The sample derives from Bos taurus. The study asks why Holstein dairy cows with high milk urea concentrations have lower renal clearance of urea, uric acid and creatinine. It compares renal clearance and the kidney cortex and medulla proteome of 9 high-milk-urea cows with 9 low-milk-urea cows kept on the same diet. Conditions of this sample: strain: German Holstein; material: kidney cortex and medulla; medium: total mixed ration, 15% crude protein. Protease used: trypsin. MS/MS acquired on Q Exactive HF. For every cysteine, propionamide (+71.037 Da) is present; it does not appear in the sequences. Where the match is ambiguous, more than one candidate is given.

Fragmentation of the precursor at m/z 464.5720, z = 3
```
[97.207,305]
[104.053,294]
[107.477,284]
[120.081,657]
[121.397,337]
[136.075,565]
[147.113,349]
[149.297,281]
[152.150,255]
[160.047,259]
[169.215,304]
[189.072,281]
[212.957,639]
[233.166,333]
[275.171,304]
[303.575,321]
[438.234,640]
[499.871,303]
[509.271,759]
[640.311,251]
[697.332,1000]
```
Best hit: YSALFLGMAYGAK
Match confidence: 99%
Precursor mass error: -1.0 ppm
Matched intensity: 55%
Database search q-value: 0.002
Annotated peaks:
y7: 697.33
y5: 509.27
immonium F: 120.08
y4: 438.23
immonium Y: 136.08
y1: 147.11
y3: 275.17
immonium M: 104.05
y6: 640.31